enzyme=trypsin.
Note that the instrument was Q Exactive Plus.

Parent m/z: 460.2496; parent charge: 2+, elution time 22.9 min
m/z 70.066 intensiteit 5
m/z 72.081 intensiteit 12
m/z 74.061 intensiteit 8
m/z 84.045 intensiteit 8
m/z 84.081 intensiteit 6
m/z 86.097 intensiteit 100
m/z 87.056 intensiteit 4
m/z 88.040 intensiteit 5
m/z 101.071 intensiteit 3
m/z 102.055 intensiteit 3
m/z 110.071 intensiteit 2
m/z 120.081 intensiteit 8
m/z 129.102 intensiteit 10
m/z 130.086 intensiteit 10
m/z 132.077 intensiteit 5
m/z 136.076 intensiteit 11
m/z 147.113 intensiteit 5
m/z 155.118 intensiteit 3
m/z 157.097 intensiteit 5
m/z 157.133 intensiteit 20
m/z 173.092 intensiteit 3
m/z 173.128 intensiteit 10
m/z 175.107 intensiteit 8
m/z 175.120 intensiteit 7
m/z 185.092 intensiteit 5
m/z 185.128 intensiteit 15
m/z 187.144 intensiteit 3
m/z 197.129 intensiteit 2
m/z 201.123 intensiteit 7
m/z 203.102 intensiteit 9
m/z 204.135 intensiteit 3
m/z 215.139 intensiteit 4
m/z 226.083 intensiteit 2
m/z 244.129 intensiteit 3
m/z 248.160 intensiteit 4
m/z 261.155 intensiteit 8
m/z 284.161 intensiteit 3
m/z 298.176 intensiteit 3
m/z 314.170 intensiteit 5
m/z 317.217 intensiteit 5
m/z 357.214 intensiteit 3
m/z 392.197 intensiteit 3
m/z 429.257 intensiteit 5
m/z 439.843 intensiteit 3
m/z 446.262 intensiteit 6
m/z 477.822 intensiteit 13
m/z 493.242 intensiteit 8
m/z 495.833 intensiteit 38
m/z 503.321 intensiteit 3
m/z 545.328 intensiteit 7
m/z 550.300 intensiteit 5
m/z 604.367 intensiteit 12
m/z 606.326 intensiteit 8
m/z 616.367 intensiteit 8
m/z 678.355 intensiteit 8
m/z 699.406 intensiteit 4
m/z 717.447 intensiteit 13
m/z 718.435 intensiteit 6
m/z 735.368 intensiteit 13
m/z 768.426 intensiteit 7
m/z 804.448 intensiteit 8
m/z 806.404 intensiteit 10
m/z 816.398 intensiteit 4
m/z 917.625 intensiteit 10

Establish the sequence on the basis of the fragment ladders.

The precursor is at m/z 460.2496, its charge is 2+, and its neutral mass is 918.485 Da.

y series read C-terminus first; origin at water plus a proton (19.018):
y1 147.113: +128.095 = K
y2 261.155: +114.042 = N
y3 392.197: +131.042 = M
y4 493.242: +101.045 = T
y5 606.326: +113.084 = L/I
y6 735.368: +129.042 = E
y7 806.404: +71.036 = A
Gap from the last y ion to MH+: 113.09 = L/I

Start at 1.007 (a proton) and follow the b series from the N-terminus:
b2 185.128: +184.121 = a gap, perhaps A + L/I
b3 314.170: +129.042 = E

The match is the peptide LAELTMNK. Its calculated mass is 918.484 Da. Caveat: nothing in these steps tells L from I.

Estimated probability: 0.99
Fragment matches:
y1	147.113
y2	261.155
y3	392.197
y4	493.242
y5	606.326
y6	735.368
y7	806.404
b2	185.128
b3	314.170
y1-H2O	129.102
y1-NH3	130.086
y2-NH3	244.129
a2	157.133
imm T	74.061
imm E-H2O	84.045
imm K-NH3	84.081
imm L/I	86.097
imm N	87.056
imm E	102.055